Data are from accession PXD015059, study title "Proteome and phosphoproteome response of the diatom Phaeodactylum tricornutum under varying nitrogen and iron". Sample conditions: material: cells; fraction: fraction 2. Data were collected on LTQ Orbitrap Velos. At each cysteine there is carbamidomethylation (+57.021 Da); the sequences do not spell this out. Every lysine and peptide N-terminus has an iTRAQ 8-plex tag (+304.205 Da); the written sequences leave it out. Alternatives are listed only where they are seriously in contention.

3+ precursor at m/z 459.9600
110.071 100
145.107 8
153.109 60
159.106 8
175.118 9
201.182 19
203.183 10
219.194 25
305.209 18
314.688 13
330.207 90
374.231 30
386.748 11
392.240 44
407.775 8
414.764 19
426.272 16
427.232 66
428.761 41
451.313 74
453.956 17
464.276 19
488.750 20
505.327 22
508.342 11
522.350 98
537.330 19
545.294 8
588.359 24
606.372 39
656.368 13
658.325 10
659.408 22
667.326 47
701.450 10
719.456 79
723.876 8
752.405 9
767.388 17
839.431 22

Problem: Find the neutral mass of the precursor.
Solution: 1376.858 Da, which is the difference m/z − 1.00728 multiplied by 3.

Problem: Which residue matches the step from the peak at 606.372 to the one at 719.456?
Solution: Difference 113.084, in line with leucine or isoleucine (L/I) (residue mass 113.084).

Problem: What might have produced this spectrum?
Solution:
#1 SITLHAK - 99%

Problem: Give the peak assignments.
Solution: 110.071 immonium H, 305.209 cleaved tag, 330.207 y3(2+), 386.748 y4(2+), 392.240 b1, 428.761 b5(2+), 451.313 y1, 453.956 parent-H2O(3+), 464.276 b6(2+), 505.327 b2, 522.350 y2, 588.359 b3-H2O, 606.372 b3, 659.408 y3, 701.450 b4-H2O, 719.456 b4

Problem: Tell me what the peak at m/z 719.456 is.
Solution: The ion observed at m/z 719.456 is b4. It represents the first 4 residues (SITL), charge 1+.